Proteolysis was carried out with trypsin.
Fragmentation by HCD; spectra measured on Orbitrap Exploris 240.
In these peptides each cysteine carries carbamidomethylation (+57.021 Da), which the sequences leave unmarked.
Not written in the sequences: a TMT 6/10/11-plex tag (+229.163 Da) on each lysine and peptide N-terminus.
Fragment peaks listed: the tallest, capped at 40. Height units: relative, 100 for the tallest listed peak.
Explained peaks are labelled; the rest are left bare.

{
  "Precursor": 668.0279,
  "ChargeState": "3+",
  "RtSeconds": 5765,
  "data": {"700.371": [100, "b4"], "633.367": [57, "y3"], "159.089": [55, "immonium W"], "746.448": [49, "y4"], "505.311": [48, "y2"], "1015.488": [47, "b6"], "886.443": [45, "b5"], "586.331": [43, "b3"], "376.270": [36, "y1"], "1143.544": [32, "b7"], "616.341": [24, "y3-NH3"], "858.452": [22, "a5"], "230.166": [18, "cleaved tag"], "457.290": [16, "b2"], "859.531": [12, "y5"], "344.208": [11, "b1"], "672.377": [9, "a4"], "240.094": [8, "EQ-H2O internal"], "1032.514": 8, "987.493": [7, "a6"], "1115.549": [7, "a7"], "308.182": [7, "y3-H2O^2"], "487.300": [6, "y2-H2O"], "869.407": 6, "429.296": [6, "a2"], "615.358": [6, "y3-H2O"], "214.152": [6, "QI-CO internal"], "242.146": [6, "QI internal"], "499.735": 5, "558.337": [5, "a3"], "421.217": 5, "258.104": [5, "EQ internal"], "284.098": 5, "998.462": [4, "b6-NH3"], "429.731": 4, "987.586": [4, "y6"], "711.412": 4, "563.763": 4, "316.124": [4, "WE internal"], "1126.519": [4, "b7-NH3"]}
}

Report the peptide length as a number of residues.
12 residues.

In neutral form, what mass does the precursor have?
Neutral mass: 2001.062 Da; formula: (m/z − 1.00728) × 3.

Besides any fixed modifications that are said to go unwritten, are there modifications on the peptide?
No, none to report.

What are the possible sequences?
NLENWEQILQEK
Confidence in the match: 0.99

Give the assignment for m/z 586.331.
m/z 586.331 is due to b3, that is, the first 3 residues (NLE), charge 1+.

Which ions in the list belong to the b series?
b1, b2, b3, b4, b5, b6 and b7.

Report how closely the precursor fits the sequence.
Theoretical m/z = 668.0385, thus error = -15.9 ppm.

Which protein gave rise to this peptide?
DmX-like protein 2 (Dmxl2, Q8BPN8), residues 2545 to 2556.